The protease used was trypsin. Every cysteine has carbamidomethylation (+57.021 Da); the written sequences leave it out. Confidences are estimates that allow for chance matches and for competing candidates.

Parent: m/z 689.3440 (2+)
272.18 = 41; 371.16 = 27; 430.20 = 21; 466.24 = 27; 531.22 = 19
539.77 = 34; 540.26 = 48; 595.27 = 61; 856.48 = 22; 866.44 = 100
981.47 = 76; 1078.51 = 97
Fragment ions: 272.18 a2; 371.16 int. PDGT; 466.24 y4; 539.77 y10²⁺; 595.27 y5; 866.44 y8; 981.47 y9; 1078.51 y10
ID: WLPDGTIEYAGR
Match probability: 0.90
PTMs: none
Elemental formula: C63H92N16O19
Monoisotopic mass: 1376.6725 Da
Explained intensity: 81%
Residues the ladder does not order: W1-L2, G5-I7, Y9-R12